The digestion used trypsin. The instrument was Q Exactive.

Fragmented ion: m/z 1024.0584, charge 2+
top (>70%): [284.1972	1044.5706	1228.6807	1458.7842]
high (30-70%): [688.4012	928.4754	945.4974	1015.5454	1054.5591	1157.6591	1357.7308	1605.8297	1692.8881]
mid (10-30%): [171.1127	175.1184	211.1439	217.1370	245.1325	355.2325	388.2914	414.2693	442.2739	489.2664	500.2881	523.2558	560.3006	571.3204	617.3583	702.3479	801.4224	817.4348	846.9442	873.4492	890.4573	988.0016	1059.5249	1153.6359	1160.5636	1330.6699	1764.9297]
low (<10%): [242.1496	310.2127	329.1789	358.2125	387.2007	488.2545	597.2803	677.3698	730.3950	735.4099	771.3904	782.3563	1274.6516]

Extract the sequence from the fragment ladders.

With m/z 1024.0584 and charge 2+, the precursor has a neutral mass of 2046.102 Da.

With water plus a proton (19.018) as the starting point, the y ladder from the C-terminus reads:
y(n) 388.2914: +369.2736 = an open gap
y(n) 617.3583: +229.0669 = possibly D + N
y(n) 688.4012: +71.0429 = A
y(n) 817.4348: +129.0336 = E
y(n) 945.4974: +128.0626 = Q
y(n) 1044.5706: +99.0732 = V
y(n) 1157.6591: +113.0885 = L/I
y(n) 1228.6807: +71.0216 = A
y(n) 1357.7308: +129.0501 = E
y(n) 1458.7842: +101.0534 = T
y(n) 1692.8881: +234.1039 = possibly A + Y, or F + S, or H + P
Gap from the last y ion to MH+: 354.22 = an open gap

With a proton (1.007) as the starting point, the b ladder from the N-terminus reads:
b2 171.1127: +170.1054 = possibly A + V, or G + L/I
b3 284.1972: +113.0845 = L/I
b4 355.2325: +71.0353 = A
b5 442.2739: +87.0414 = S
b(n) 890.4573: +448.1834 = an open gap

The complement of y 1458.7842 lies 147.06 from b 442.2739: F

Together the steps give [gap 170.1054]LASFTEALVQEA[gap 229.0669][gap 369.2736], with each open stretch written as its mass. Mass does not tell L from I, so L stands for either.

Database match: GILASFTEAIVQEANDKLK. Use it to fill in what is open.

170.1054 Da is GI, whose residues add up to 170.106.
229.0669 Da is ND, whose residues add up to 229.070.
369.2736 Da is KLK, whose residues add up to 369.274.
Peptide mass: 2046.100 Da (calculated).

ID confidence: confident, 99%
Annotation:
- 388.2914: y3+
- 617.3583: y5+
- 688.4012: y6+
- 817.4348: y7+
- 945.4974: y8+
- 1044.5706: y9+
- 1157.6591: y10+
- 1228.6807: y11+
- 1357.7308: y12+
- 1458.7842: y13+
- 1605.8297: y14+
- 1692.8881: y15+
- 846.9442: y15++
- 171.1127: b2+
- 284.1972: b3+
- 355.2325: b4+
- 442.2739: b5+
- 890.4573: b9+
- 928.4754: y8-NH3+
- 873.4492: y16-H2O++
- 571.3204: b6-H2O+
- 801.4224: b8-H2O+
- 414.2693: a5+
- 1015.5454: precursor-NH3++